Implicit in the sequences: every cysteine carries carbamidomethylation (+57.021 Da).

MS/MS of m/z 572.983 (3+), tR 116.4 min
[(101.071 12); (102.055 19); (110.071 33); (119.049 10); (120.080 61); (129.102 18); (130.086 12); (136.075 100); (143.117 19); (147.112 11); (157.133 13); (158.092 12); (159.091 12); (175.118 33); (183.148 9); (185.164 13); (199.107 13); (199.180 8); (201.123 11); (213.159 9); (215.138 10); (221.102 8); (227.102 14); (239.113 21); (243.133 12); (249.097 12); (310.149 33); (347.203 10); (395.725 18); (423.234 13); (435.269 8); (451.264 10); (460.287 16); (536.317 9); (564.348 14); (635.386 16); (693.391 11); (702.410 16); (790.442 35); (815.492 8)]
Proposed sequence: THAIIVYEPEIYLR
Certainty: 0.99
Formula: C81H125N19O22 | Monoisotopic mass: 1715.9247 Da | Intensity explained: 66% | Bonds covered: 10 of 13 | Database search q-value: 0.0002 | Source protein: BMA-MNP-1 (Bma-mnp-1, A0A0J9XVN9) | Position in protein: 677-690 | Protein's organism: Brugia malayi | Precursor neutral mass: 1715.927 Da | Stretches of unproven order: T1-H2, Y7-E8, Y12-L13
Matched peaks:
102.06: imm E
110.07: imm H
136.08: imm Y
158.09: y1-NH3+
175.12: y1+
185.16: internal IV-CO
199.11: internal EP-CO
213.16: internal IV
215.14: internal EI-CO
221.10: b2-H2O+
227.10: internal EP
239.11: b2+
243.13: internal EI
310.15: b3+
347.20: y5++
395.73: y6++
423.23: b4+
435.27: internal HAII
451.26: y3+
536.32: b5+
564.35: y4+
635.39: b6+
693.39: y5+
790.44: y6+

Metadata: The sample was prepared from Brugia malayi. Conditions of this sample: material: microfilariae; time: microfilariae; treatment: PNGase F deglycosylation in 18O water; extract: total tryptic peptides (no enrichment). Digestion of the proteins employed trypsin. Fragment spectra were generated by HCD and measured on Q Exactive.